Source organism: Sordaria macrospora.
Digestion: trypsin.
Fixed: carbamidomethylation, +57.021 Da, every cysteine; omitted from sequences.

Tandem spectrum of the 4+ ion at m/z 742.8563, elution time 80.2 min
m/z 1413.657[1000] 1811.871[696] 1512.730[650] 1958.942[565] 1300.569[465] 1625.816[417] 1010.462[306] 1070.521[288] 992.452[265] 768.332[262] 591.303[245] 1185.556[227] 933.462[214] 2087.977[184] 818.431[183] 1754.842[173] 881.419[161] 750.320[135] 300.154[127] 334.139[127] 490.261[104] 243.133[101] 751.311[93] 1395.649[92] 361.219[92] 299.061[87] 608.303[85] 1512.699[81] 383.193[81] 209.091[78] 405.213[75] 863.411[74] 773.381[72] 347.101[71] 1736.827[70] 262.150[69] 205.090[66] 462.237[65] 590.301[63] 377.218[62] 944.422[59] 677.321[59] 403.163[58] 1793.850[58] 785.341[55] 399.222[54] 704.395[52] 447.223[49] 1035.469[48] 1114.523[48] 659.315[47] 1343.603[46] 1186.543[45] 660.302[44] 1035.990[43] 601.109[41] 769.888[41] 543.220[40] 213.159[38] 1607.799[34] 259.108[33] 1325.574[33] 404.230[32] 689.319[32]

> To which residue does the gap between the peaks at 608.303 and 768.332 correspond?
Subtraction gives 160.029, which matches the residue mass of cysteine (C) with carbamidomethylation (160.031).

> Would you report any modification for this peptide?
No, there is none to report.

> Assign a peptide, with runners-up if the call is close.
QPPVGECIEFGELVLDDHDNLTEVSR
Posterior probability: 99%

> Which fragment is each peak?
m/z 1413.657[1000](y12) 1811.871[696](y16) 1512.730[650](y13) 1958.942[565](y17) 1300.569[465](y11) 1625.816[417](y14) 1010.462[306](b9) 1070.521[288](y9) 992.452[265](b9-18) 768.332[262](b7) 591.303[245](y5) 1185.556[227](y10) 933.462[214](y8) 2087.977[184](y18) 818.431[183](y7) 1754.842[173](y15) 881.419[161](b8) 750.320[135](b7-18) 300.154[127](GEL internal) 334.139[127](EFG internal) 490.261[104](y4) 243.133[101](IE internal) 751.311[93](b7-17) 1395.649[92](y12-18) 361.219[92](y3) 299.061[87](?) 608.303[85](b6) 1512.699[81](?) 383.193[81](PVGE internal) 209.091[78](b2-17) 405.213[75](b4-17) 863.411[74](b8-18) 773.381[72](?) 347.101[71](GEC internal) 1736.827[70](y15-18) 262.150[69](y2) 205.090[66](?) 462.237[65](b5-17) 590.301[63](b6-18) 377.218[62](?) 944.422[59](?) 677.321[59](?) 403.163[58](ECI internal) 1793.850[58](y16-18) 785.341[55](?) 399.222[54](GELV internal) 704.395[52](y6) 447.223[49](IEFG internal) 1035.469[48](?) 1114.523[48](?) 659.315[47](?) 1343.603[46](b12) 1186.543[45](?) 660.302[44](?) 1035.990[43](y18-17^2+) 601.109[41](?) 769.888[41](?) 543.220[40](PVGEC internal) 213.159[38](LV internal) 1607.799[34](y14-18) 259.108[33](?) 1325.574[33](b12-18) 404.230[32](b4-18) 689.319[32](?)

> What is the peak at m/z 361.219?
That's y3 at m/z 361.219, in other words the last 3 residues (VSR), charge 1+.

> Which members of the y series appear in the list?
y2, y3, y4, y5, y6, y7, y8, y9, y10, y11, y12, y13, y14, y15, y16, y17 and y18.